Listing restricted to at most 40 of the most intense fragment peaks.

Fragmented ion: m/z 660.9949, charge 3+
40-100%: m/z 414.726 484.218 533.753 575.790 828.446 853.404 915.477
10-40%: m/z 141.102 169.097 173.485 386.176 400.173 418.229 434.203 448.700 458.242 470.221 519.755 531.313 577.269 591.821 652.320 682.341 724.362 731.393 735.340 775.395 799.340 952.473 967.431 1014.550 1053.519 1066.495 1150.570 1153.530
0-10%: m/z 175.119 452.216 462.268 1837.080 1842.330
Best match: M(+15.99)KEHEGAPAVSPAELEAAK, 0.90
Error: +0.3 ppm; Intensity explained: 60%; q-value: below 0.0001; Source protein: asparagine--tRNA ligase (CHLRE_03g193800v5, A0A2K3DYJ4); Location: 142-160
Fragment assignments: 828.45 -> y8; 414.73 -> y8^2; 915.48 -> y9; 533.75 -> b10^2; 484.22 -> b9^2; 577.27 -> b11^2; 458.24 -> y9^2; 799.34 -> b7; 731.39 -> y7; 448.70 -> b8^2; 169.10 -> int(AP); 967.43 -> b9; 1066.50 -> b10; 418.23 -> y4; 1014.55 -> y10; 141.10 -> int(AP-28); 1153.53 -> b11; 591.82 -> y12^2; 735.34 -> b7-64; 400.17 -> b7^2; 531.31 -> y5

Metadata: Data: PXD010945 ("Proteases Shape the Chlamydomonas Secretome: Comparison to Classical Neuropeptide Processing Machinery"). Sample origin: Chlamydomonas reinhardtii. Sample details: material: soluble secretome of mating gametes; extract: SDS-PAGE gel slice, tryptic digest. Digested with trypsin. The instrument was Orbitrap Fusion.